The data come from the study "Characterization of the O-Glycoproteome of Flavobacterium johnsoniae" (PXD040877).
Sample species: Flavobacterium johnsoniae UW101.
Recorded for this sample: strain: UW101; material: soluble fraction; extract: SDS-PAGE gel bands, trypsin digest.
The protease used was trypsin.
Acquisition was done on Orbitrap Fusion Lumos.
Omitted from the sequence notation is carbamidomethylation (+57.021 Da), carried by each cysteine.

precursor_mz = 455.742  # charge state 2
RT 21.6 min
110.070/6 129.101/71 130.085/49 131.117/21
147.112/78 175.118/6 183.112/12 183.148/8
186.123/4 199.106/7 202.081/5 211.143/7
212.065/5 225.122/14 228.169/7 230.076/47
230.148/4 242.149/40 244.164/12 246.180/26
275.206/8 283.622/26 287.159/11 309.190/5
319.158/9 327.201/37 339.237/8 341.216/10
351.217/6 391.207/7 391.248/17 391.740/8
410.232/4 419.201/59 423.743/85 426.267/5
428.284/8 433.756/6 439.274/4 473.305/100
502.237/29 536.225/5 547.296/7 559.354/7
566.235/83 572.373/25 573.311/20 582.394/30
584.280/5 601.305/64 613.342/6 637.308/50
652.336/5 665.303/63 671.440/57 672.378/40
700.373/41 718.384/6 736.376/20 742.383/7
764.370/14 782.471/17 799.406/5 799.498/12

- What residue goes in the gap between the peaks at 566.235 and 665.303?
  Gap: 99.068 | Match: valine (V) | Residue mass: 99.068

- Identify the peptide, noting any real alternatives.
  RFDM(+15.99)VVK
Posterior probability: 98%

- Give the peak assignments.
  423.74 -> precursor-CH4SO^2; 566.24 -> b4; 147.11 -> y1; 129.10 -> y1-H2O; 601.31 -> b5-CH4SO; 665.30 -> b5; 419.20 -> b3; 637.31 -> a5; 130.09 -> y1-NH3; 700.37 -> b6-CH4SO; 502.24 -> b4-CH4SO; 283.62 -> b4^2; 246.18 -> y2; 736.38 -> a6; 764.37 -> b6; 428.28 -> y4-CH4SO; 228.17 -> y2-H2O; 391.21 -> a3

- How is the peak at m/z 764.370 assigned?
  m/z 764.370: b6, the first 6 residues (RFDMVV), charge 1+.

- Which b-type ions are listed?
  b3, b4, b5 and b6.

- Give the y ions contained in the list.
  y1 and y2.